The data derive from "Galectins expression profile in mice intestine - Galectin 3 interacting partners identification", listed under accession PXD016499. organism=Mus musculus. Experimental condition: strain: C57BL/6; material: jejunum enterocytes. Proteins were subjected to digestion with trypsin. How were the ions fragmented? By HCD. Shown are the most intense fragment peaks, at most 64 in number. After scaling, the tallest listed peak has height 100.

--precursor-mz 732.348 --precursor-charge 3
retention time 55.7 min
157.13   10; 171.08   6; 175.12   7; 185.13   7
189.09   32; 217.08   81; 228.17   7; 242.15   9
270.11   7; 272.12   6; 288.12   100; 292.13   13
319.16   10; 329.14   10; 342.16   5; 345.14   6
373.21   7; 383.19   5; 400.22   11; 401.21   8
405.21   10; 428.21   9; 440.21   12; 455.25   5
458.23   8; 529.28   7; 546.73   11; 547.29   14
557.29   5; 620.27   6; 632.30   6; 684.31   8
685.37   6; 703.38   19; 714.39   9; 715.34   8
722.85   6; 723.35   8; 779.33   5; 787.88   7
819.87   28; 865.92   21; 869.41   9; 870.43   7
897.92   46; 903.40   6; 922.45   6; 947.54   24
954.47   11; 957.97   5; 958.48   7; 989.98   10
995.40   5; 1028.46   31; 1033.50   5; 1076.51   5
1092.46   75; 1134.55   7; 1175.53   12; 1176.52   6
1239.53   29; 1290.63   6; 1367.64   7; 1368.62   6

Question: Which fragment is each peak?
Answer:
  319.16 y3
  632.30 y6
  779.33 y7
  995.40 y9
  1092.46 y10
  546.73 y10++
  1239.53 y11
  620.27 y11++
  1367.64 y12
  684.31 y12++
  819.87 y15++
  869.41 y16++
  897.92 y17++
  954.47 y18++
  989.98 y19++
  217.08 b2
  288.12 b3
  401.21 b4
  458.23 b5
  557.29 b6
  715.34 y7-CH4SO
  1028.46 y10-CH4SO
  1175.53 y11-CH4SO
  787.88 y15-CH4SO++
  922.45 y18-CH4SO++
  957.97 y19-CH4SO++
  270.11 b3-H2O
  383.19 b4-H2O
  440.21 b5-H2O
  865.92 b17-H2O++
  189.09 a2
  373.21 a4
  157.13 int AL-CO
  185.13 int AL
  228.17 int VK
  242.15 int ALG
  272.12 int VGD
  329.14 int GVGD
  400.22 int GDVK
  958.48 y19-CH4SO++ isotope

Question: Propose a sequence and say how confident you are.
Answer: SEALGVGDVKFPSEM(ox)NAQGDK, 99%

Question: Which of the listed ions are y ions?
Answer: y3, y6, y7, y9, y10, y11, y12, y15, y16, y17, y18 and y19.